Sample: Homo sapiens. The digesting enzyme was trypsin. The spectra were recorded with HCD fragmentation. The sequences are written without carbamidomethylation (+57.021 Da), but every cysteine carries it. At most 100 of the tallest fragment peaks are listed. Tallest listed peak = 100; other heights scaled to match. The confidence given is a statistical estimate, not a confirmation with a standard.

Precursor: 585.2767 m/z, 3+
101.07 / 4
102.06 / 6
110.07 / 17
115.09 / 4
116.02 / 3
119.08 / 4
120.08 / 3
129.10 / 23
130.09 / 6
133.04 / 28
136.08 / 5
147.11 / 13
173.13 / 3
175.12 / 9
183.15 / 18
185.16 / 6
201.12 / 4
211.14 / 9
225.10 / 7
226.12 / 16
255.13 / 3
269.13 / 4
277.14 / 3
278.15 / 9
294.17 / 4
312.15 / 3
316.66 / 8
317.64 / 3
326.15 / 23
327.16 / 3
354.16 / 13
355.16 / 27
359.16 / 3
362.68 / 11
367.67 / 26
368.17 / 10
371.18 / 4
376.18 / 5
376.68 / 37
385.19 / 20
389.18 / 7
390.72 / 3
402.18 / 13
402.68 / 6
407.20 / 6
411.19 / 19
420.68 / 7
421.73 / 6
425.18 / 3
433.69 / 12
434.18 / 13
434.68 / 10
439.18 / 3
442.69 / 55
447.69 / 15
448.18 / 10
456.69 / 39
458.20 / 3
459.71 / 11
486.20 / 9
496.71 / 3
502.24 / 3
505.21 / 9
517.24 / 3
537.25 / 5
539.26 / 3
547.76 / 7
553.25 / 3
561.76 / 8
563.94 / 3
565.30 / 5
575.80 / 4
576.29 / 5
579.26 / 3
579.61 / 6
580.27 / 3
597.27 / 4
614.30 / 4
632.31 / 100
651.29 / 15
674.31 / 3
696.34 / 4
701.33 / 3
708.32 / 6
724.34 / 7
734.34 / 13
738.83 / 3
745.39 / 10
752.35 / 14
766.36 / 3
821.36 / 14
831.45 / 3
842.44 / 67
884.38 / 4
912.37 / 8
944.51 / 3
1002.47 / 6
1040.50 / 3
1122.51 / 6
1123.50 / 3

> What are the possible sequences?
HRNENTCPLPQEMK (99%)

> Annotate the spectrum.
imm(Q)	101.07
imm(E)	102.06
imm(H)	110.07
y1-H2O	129.10
y1-NH3	130.09
imm(C(cam))	133.04
y1	147.11
int. PL-CO	183.15
int. PL	211.14
int. PQ	226.12
b4^2	269.13
b2-NH3	277.14
y2	278.15
b2	294.17
y5^2	316.66
b5-NH3^2	317.64
b5^2	326.15
int. PQE	355.16
b6-H2O^2	367.67
b6-NH3^2	368.17
int. CPL	371.18
b6^2	376.68
y3-H2O	389.18
y3	407.20
y7^2	421.73
b7-H2O^2	447.69
b7-NH3^2	448.18
b7^2	456.69
int. PQEM	486.20
b8-NH3^2	496.71
b8^2	505.21
y4-H2O	517.24
b4	537.25
b9-NH3^2	553.25
b9^2	561.76
int. PLPQE	565.30
precursor-H2O^3	579.26
precursor-NH3^3	579.61
y5-H2O	614.30
y5	632.31
b5	651.29
b11^2	674.31
int. PLPQEM	696.34
a6	724.34
b6-H2O	734.34
b12^2	738.83
y6	745.39
b6	752.35
y7	842.44
a7	884.38
b7	912.37
y8	1002.47
b9	1122.51

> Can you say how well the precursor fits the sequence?
The m/z calculates to 585.2751, so the error is +2.7 ppm.